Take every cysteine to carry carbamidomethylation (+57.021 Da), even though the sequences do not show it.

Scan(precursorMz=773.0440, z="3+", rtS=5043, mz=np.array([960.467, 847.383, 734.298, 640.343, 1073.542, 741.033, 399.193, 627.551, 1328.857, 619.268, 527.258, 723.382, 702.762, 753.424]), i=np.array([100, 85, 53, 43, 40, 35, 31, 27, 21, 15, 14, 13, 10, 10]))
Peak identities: 619.268 (y5); 734.298 (y6 +D); 847.383 (y7 +I); 960.467 (y8 +L); 1073.542 (y9 +I); 399.193 (b3 +[+43.0058]-QQV); 527.258 (b4 +Q); 640.343 (b5 +L); 753.424 (b6 +L)
Candidate: [+43.0058]-QQVQLLAEMCILIDENDNK - 90%
Modifications: carbamylation on the N-terminus
Elemental formula: C96H161N27O35S2
Error: +0.5 ppm
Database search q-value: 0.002

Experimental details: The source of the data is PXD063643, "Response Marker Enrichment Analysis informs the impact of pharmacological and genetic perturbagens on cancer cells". The sample material stems from Homo sapiens. Experimental condition: strain: P31/FUJ; material: acute myeloid leukaemia cell line cells; health: acute myeloid leukaemia; treatment: cytarabine; dose: 2 µM; time: 2 h; extract: phosphopeptide enrichment (TiO2). Proteolysis was carried out with trypsin. Note that the instrument was Q Exactive.